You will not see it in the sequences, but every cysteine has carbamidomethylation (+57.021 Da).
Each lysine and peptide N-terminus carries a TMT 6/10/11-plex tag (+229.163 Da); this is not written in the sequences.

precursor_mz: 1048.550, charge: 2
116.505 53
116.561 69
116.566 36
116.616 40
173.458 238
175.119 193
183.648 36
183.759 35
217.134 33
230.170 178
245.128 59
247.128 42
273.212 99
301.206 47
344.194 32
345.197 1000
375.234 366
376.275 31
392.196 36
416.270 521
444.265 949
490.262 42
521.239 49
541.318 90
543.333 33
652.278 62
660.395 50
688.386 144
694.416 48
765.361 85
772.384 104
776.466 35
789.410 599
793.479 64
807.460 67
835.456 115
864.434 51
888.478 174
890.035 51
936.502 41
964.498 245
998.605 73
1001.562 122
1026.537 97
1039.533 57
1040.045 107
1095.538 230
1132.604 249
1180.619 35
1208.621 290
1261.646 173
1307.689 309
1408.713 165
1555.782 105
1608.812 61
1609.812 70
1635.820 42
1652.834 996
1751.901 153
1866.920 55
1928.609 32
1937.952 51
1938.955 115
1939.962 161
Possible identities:
1. DVPFFEMLVPTTDTVR - 0.99
Modifications: only the fixed ones | Matched intensity: 82% | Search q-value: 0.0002 | From protein: Dynein axonemal heavy chain 6 (DNAH6, Q9C0G6) | Protein's organism: Homo sapiens
Assigned peaks: 175.119 y1+, 375.234 y3+, 490.262 y4+, 789.410 y7+, 888.478 y8+, 1001.562 y9+, 1132.604 y10+, 1261.646 y11+, 1408.713 y12+, 1555.782 y13+, 1652.834 y14+, 1751.901 y15+, 345.197 b1+, 444.265 b2+, 541.318 b3+, 688.386 b4+, 835.456 b5+, 964.498 b6+, 1095.538 b7+, 1208.621 b8+, 1307.689 b9+, 772.384 y7-NH3+, 1635.820 y14-NH3+, 416.270 a2+, 660.395 a4+, 807.460 a5+, 936.502 a6+, 1180.619 a8+, 1040.045 p-NH3++, 217.134 internal PF-CO, 245.128 internal PF, 344.194 internal VPF, 392.196 internal PFF, 521.239 internal PFFE, 652.278 internal PFFEM, 765.361 internal PFFEML, 230.170 intact tag

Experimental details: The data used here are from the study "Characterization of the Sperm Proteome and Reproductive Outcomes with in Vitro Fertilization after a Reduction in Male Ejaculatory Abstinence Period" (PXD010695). The sample was sourced from Homo sapiens. Sample details: material: sperm from semen; clinical group: normal. Protease for the digest: trypsin. The instrument in this experiment was Orbitrap Fusion; ions were fragmented by HCD.